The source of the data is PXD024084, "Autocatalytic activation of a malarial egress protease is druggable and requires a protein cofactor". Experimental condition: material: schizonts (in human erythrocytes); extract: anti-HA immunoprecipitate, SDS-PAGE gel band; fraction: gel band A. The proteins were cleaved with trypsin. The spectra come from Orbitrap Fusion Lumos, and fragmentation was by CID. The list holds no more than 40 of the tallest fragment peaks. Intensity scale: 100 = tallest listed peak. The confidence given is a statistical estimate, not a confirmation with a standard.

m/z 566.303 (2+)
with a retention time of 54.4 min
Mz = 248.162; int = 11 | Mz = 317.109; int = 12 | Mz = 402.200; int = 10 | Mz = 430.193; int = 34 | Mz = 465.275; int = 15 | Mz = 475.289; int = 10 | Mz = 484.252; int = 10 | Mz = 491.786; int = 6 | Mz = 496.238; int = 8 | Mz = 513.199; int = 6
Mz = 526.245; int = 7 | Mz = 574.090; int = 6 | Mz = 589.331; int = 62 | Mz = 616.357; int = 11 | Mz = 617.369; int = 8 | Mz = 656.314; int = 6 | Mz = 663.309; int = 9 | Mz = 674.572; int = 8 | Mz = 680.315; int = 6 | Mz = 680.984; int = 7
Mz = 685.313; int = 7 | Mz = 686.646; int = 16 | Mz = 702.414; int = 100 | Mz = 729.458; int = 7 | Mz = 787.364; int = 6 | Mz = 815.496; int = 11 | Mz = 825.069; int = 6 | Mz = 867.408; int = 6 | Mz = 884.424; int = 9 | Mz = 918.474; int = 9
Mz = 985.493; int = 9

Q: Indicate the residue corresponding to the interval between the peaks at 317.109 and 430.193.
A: Here the gap is 113.084, a match for leucine or isoleucine (L/I) with its residue mass of 113.084.

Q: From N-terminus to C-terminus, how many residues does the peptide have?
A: 10 residues.

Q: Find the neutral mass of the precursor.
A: 1130.591 Da, which is the difference m/z − 1.00728 multiplied by 2.

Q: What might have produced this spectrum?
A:
1) DSNLLNNITK (99%)

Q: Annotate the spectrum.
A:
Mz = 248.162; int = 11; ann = y2 | Mz = 317.109; int = 12; ann = b3 | Mz = 402.200; int = 10; ann = a4 | Mz = 430.193; int = 34; ann = b4 | Mz = 465.275; int = 15; ann = y8 2+ | Mz = 475.289; int = 10; ann = y4 | Mz = 484.252; int = 10; ann = unknown | Mz = 491.786; int = 6; ann = unknown | Mz = 496.238; int = 8; ann = unknown | Mz = 513.199; int = 6; ann = unknown
Mz = 526.245; int = 7; ann = b5-NH3 | Mz = 574.090; int = 6; ann = unknown | Mz = 589.331; int = 62; ann = y5 | Mz = 616.357; int = 11; ann = unknown | Mz = 617.369; int = 8; ann = unknown | Mz = 656.314; int = 6; ann = unknown | Mz = 663.309; int = 9; ann = unknown | Mz = 674.572; int = 8; ann = unknown | Mz = 680.315; int = 6; ann = unknown | Mz = 680.984; int = 7; ann = unknown
Mz = 685.313; int = 7; ann = unknown | Mz = 686.646; int = 16; ann = unknown | Mz = 702.414; int = 100; ann = y6 | Mz = 729.458; int = 7; ann = unknown | Mz = 787.364; int = 6; ann = unknown | Mz = 815.496; int = 11; ann = y7 | Mz = 825.069; int = 6; ann = unknown | Mz = 867.408; int = 6; ann = unknown | Mz = 884.424; int = 9; ann = unknown | Mz = 918.474; int = 9; ann = unknown
Mz = 985.493; int = 9; ann = b9

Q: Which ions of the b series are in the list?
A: b3, b4 and b9.

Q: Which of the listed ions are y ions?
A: y2, y4, y5, y6, y7 and y8.

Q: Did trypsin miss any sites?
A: No site was missed.